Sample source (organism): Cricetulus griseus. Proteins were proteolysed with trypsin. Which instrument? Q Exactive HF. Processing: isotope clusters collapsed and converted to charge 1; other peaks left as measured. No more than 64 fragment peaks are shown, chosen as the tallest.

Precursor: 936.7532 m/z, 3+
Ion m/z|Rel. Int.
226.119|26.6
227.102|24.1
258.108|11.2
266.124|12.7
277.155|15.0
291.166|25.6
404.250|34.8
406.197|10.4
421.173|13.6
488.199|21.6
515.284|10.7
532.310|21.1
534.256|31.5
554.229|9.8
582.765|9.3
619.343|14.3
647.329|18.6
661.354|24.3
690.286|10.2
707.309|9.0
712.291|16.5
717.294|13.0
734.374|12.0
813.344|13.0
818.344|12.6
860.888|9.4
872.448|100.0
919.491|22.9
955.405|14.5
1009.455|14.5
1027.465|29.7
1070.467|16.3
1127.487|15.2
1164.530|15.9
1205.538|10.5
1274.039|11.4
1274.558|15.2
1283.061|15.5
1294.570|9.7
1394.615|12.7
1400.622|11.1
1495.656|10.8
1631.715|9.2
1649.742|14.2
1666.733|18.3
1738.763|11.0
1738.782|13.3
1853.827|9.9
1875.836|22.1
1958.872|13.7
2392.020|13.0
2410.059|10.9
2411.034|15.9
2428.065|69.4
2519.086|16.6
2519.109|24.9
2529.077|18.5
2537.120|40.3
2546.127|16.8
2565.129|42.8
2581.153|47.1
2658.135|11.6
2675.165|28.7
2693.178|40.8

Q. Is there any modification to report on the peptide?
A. No, nothing to report.

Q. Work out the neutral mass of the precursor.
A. 2807.238 Da, the result of (m/z minus 1.00728) times 3.

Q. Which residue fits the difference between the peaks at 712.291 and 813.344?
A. The gap comes to 101.053. The residue that fits is threonine (T), residue mass 101.048.

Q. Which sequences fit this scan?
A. {"KEDDSHTTLHETTATAHTYSSNHQP": "firm, 99%"}

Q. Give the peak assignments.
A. 226.119 (y2-H2O); 227.102 (y2-NH3); 266.124 (int. HQ); 488.199 (b4); 582.765 (b10++); 712.291 (b6); 813.344 (b7); 860.888 (b16-H2O++); 1009.455 (b9-H2O); 1027.465 (b9); 1070.467 (y9); 1164.530 (b10); 1205.538 (b22-H2O++); 1274.039 (b23-H2O++); 1274.558 (b23-NH3++); 1283.061 (b23++); 1394.615 (b12); 1495.656 (b13); 1649.742 (b15-H2O); 1738.782 (b16); 1875.836 (b17); 1958.872 (b18-H2O); 2410.059 (b22-H2O); 2411.034 (b22-NH3); 2428.065 (b22); 2537.120 (a23); 2565.129 (b23); 2675.165 (b24-H2O); 2693.178 (b24)